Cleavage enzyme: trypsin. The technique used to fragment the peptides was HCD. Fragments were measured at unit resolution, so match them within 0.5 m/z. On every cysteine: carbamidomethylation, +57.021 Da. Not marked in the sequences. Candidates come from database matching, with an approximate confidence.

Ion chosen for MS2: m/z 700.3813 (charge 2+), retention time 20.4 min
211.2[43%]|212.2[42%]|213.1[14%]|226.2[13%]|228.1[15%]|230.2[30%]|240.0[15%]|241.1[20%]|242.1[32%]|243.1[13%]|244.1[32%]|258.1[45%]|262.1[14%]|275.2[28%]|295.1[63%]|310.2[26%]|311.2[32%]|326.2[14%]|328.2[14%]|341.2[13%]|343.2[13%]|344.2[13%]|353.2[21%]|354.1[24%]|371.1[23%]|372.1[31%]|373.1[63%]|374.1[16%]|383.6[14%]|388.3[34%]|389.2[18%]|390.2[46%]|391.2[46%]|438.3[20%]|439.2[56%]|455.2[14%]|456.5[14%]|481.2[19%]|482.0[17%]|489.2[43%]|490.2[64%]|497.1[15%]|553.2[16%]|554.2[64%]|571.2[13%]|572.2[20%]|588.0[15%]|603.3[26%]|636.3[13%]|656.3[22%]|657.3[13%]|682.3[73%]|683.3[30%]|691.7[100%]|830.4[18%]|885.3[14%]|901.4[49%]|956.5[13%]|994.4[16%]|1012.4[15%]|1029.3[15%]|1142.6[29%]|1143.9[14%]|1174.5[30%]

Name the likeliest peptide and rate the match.
* QELQAQNAELKK - high, 99%

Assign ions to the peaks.
230.2 -> a2, 240.0 -> b2-H2O, 241.1 -> b2-NH3, 258.1 -> b2, 275.2 -> y2, 343.2 -> a3, 353.2 -> b3-H2O, 354.1 -> b3-NH3, 371.1 -> b3, 388.3 -> y3, 481.2 -> b4-H2O, 553.2 -> b5-NH3, 636.3 -> y11++, 691.7 -> prec-H2O++, 830.4 -> y7, 901.4 -> y8, 994.4 -> b9-H2O, 1012.4 -> b9, 1142.6 -> y10

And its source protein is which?
Uncharacterized protein YhcI (yhcI, P54593), residues 50 to 61.

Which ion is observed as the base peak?
m/z 691.7 is prec-H2O++: the whole peptide after loss of water.

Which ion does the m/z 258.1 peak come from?
m/z 258.1 = b2; the first 2 residues (QE), charge 1+.

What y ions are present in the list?
y2, y3, y7, y8, y10 and y11.